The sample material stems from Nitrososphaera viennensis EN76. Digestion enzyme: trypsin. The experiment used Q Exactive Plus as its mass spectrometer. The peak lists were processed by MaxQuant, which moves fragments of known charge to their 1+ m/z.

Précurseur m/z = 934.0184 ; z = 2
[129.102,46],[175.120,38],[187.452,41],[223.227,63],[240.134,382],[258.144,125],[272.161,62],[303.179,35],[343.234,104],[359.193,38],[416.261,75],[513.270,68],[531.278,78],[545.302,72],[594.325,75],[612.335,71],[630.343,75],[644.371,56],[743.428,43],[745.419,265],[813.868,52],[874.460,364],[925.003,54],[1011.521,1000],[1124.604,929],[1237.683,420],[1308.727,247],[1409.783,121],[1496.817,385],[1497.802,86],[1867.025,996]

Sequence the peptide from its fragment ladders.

For the precursor at m/z 934.0184 in charge state 2+, the neutral mass is 1866.022 Da.

y series, reading in from the C-terminus, initial value water plus a proton (19.018):
y1 175.120: +156.102 = R
y2 303.179: +128.059 = Q
y3 416.261: +113.082 = L/I
y4 545.302: +129.041 = E
y5 644.371: +99.069 = V
y6 745.419: +101.048 = T
y7 874.460: +129.041 = E
y8 1011.521: +137.061 = H
y9 1124.604: +113.083 = L/I
y10 1237.683: +113.079 = L/I
y11 1308.727: +71.044 = A
y12 1409.783: +101.056 = T
y13 1496.817: +87.034 = S
From: last y ion; to: whole peptide (MH+); difference: 370.21 = an unassigned stretch

b series, N-terminal end first, starting from the mass of a proton (1.007):
b 258.144: +257.137 = possibly E + K, or R + T (order not shown)
b 630.343: +372.199 = an unassigned stretch
b 743.428: +113.085 = L/I

The complement of y 1496.817 lies 113.08 from b 258.144: L/I

What the steps support is [257.137]LSTALLHETVELQR; they leave the rest open. Each L may be isoleucine.

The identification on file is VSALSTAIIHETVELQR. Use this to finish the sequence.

257.137 Da is VSA, whose residues add up to 257.138.
Its calculated mass is 1866.021 Da, and the precursor gives 1866.022.

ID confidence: 99%
Peak identities:
* 175.120 = y1
* 240.134 = b3-H2O
* 258.144 = b3
* 272.161 = int. SAL
* 303.179 = y2
* 359.193 = int. SALS
* 416.261 = y3
* 545.302 = y4
* 612.335 = b12(2+)
* 630.343 = b7
* 644.371 = y5
* 743.428 = b8
* 745.419 = y6
* 874.460 = y7
* 925.003 = prec-H2O(2+)
* 1011.521 = y8
* 1124.604 = y9
* 1237.683 = y10
* 1308.727 = y11
* 1409.783 = y12
* 1496.817 = y13
* 1867.025 = prec